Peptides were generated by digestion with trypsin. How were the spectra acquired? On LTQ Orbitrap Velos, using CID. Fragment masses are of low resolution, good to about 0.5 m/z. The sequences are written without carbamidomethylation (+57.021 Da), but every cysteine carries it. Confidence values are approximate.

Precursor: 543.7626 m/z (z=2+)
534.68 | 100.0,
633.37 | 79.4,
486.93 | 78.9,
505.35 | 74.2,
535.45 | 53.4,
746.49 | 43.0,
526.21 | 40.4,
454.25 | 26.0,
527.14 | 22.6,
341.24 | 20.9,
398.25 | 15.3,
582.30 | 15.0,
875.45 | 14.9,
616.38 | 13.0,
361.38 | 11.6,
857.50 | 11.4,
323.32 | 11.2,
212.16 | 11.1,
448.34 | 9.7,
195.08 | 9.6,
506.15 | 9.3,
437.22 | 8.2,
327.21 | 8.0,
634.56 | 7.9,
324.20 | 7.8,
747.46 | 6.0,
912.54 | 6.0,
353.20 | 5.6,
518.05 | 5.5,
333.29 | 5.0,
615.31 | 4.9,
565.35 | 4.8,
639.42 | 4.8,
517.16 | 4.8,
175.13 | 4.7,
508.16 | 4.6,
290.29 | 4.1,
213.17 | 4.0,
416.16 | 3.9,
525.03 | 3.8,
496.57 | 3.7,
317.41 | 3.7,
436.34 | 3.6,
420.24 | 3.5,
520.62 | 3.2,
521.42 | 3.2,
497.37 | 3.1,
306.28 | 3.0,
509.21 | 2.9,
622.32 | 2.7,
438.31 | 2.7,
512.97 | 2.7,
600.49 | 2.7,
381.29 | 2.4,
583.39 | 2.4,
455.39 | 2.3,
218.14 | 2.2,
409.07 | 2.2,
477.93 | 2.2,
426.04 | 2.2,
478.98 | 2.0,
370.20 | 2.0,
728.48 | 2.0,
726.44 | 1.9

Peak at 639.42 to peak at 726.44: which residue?
Between the peaks lies a gap of 87.02, matching serine (S), for which the residue mass is 87.03.

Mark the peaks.
* 534.68 = precursor-H2O 2+
* 633.37 = y6
* 486.93 = y9 2+
* 505.35 = y5
* 746.49 = y7
* 454.25 = b4
* 341.24 = b3
* 582.30 = b5
* 875.45 = y8
* 616.38 = y6-NH3
* 361.38 = y3
* 857.50 = y8-H2O
* 323.32 = b3-H2O
* 212.16 = b2
* 448.34 = y4
* 195.08 = b2-NH3
* 437.22 = b4-NH3
* 634.56 = y6 M+1
* 747.46 = y7 M+1
* 912.54 = b9
* 615.31 = y6-H2O
* 565.35 = b5-NH3
* 639.42 = b6
* 175.13 = y1
* 290.29 = y2
* 436.34 = b4-H2O
* 622.32 = b6-NH3
* 583.39 = b5 M+1
* 455.39 = b4 M+1
* 728.48 = y7-H2O
* 726.44 = b7

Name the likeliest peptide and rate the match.
NPEIQGSADR, confident

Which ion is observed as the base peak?
That's precursor-H2O 2+ at m/z 534.68, in other words the whole peptide after loss of water.

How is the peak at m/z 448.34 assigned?
m/z 448.34 is due to y4, that is, the last 4 residues (SADR), charge 1+.